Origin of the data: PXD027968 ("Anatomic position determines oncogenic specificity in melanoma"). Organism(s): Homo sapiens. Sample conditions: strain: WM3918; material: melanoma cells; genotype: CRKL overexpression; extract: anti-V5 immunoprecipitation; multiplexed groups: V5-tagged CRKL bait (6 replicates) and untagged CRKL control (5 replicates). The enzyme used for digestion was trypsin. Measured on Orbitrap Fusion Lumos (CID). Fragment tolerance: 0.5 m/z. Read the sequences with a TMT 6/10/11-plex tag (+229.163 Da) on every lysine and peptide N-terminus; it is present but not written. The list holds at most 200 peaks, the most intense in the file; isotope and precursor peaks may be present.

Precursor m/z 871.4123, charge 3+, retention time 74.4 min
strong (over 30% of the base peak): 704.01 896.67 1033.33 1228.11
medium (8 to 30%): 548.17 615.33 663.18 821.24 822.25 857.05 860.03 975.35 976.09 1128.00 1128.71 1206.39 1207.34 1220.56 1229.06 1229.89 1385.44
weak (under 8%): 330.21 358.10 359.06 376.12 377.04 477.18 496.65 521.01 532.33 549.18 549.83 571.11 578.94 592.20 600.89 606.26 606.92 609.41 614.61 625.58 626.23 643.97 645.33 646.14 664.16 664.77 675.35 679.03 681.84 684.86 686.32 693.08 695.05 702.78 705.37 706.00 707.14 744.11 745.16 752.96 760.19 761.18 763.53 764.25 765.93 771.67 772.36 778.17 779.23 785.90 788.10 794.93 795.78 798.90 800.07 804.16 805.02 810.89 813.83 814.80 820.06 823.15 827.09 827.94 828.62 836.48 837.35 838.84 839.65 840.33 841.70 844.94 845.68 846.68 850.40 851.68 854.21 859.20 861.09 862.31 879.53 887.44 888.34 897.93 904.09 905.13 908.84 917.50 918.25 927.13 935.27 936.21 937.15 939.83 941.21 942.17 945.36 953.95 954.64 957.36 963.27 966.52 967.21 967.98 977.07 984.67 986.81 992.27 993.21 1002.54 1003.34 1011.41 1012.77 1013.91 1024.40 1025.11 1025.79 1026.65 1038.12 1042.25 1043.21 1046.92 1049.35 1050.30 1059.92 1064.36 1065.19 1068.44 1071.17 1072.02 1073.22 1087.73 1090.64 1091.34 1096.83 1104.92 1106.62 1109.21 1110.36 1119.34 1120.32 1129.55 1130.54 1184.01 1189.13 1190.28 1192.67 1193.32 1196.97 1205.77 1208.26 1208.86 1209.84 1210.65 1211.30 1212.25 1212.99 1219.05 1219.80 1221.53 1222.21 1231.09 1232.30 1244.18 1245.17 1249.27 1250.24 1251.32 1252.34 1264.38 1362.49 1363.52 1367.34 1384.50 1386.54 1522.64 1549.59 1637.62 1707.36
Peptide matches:
1) QYANDNGVDGVWTYDDATK plus a sodium ion in place of a proton (+21.982 Da), site not determined | fairly high, 90%
Precursor neutral mass: 2611.215 Da
Peak assignments: 376.12 (y1) | 477.18 (y2) | 548.17 (y3) | 663.18 (y4) | 778.17 (y5) | 941.21 (y6) | 1042.25 (y7) | 896.67 (y14(2+)) | 1128.00 (y18(2+)) | 521.01 (b2) | 592.20 (b3) | 821.24 (b5) | 1033.33 (b16(2+)) | 1068.44 (b17(2+)) | 975.35 (b15(2+) or b7-17) | 1228.11 (y8 or b9) | 549.18 (y3 isotope) | 779.23 (y5 isotope) | 822.25 (b5 isotope) | 942.17 (y6 isotope) | 1043.21 (y7 isotope)